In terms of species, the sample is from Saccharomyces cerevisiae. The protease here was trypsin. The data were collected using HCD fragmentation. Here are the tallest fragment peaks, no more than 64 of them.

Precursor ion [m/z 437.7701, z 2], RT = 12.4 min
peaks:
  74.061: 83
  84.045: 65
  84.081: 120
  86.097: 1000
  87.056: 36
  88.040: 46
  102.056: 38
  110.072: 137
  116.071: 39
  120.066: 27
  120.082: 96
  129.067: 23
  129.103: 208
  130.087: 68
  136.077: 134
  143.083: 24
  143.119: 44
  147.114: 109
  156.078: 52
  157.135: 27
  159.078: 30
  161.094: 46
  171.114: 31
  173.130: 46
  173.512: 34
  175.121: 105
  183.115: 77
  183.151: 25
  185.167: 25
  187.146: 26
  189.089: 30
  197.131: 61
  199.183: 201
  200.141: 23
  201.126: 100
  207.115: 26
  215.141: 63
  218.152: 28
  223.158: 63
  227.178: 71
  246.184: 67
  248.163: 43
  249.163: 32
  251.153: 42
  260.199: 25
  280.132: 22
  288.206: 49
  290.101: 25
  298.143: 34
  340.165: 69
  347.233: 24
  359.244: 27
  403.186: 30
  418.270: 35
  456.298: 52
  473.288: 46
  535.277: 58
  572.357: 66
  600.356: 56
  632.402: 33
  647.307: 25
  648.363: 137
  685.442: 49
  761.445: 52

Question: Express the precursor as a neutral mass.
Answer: It comes to 873.526 Da, via (m/z − 1.00728) × 2.

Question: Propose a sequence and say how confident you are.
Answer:
  ILLSSDVK (secure, 99%)

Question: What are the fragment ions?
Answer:
84.081	imm. K-NH3
86.097	imm. L/I
88.040	imm. D
129.103	y1-H2O
130.087	y1-NH3
147.114	y1
199.183	a2
227.178	b2
246.184	y2
290.101	internal SSD
403.186	internal LSSD
535.277	y5
648.363	y6
761.445	y7

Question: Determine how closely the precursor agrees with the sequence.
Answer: A theoretical m/z of 437.7658 puts the error at +9.7 ppm.